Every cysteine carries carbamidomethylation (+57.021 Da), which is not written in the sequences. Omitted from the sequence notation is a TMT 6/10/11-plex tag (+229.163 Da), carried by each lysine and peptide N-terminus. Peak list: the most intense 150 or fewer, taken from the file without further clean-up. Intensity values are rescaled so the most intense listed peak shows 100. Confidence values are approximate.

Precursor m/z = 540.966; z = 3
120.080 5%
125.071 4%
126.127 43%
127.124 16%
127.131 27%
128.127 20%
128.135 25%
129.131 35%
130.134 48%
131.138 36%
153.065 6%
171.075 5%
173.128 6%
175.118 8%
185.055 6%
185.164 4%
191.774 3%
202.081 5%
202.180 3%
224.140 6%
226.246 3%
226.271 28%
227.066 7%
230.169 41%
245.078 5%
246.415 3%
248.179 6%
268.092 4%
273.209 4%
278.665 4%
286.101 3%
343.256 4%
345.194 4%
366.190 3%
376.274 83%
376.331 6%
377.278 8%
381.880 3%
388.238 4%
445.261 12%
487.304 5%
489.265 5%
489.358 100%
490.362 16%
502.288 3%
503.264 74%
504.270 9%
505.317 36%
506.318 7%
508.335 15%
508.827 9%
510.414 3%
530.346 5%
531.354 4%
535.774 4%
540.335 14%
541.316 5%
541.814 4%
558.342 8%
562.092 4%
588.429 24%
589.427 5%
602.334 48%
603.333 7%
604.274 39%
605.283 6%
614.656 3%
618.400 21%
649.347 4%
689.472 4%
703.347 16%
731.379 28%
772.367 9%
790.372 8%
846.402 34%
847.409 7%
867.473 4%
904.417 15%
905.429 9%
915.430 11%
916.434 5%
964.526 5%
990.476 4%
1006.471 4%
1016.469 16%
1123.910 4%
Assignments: reporter ion 126.127, reporter ion 127.124, reporter ion 127.131, reporter ion 128.127, reporter ion 128.135, reporter ion 129.131, reporter ion 130.134, reporter ion 131.138, tag ion 230.169, b1 345.194, y1 376.274, y1 13C 377.278, y2-H2O 487.304, y2 505.317, y2 13C 506.318, b4 604.274, b4 13C 605.283, y3 618.400, b5 703.347, b6-H2O 772.367, b6 790.372, b7 904.417
Suggested sequence: DSGDVSNVIEK
Confidence: secure
Also possible: none close
Modified residues: only the fixed ones; Theoretical neutral mass: 1619.8772 Da; Explained intensity: 45%; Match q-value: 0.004; Protein: Rho-related BTB domain-containing protein 3 (RHOBTB3, O94955); Protein's organism: Homo sapiens; Residues the ladder does not order: S2-D4

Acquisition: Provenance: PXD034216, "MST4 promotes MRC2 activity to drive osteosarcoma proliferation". The material is from Homo sapiens. Recorded for this sample: strain: SaOS-2; material: osteosarcoma cells; tmt mix: MST4 overexpression and empty vector control, three replicates each. Cleaved with trypsin. How were the spectra acquired? On Orbitrap Fusion, using HCD.